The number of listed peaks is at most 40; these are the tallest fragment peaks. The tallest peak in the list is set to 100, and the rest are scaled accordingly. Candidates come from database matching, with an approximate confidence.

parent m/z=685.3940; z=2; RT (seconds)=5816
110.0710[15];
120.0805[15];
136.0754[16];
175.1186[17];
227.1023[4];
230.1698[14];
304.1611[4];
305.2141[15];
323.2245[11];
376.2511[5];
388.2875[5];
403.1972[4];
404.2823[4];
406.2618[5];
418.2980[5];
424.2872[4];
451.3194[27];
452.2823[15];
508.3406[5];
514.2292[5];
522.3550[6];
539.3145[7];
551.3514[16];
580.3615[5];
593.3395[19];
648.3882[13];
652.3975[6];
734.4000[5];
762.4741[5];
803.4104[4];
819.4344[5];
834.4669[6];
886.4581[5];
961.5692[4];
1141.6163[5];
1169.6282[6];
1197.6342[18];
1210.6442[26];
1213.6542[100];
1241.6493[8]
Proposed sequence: (+304.21)-FVPEGFTIR
How sure: very strong
Modified residues: a TMTpro tag on the N-terminus; Calculated monoisotopic mass: 1368.7726 Da; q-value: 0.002; Protein match: [F-actin]-monooxygenase MICAL1 (Mical1, Q8VDP3); Taxon: Mus musculus; Measured neutral mass: 1368.773 Da
Peaks accounted for: 593.3395 y5, 175.1186 y1, 551.3514 b2, 452.2823 b1, 305.2141 intact tag, 120.0805 immonium F, 834.4669 b5, 819.4344 y7, 424.2872 a1

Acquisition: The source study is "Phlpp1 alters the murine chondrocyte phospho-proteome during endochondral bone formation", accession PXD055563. This one is from Mus musculus. Experimental condition: material: chondrocytes; extract: total protein (unenriched); fraction: 01. Digestion: trypsin. The mass spectrometer used for acquisition was Orbitrap Fusion Lumos.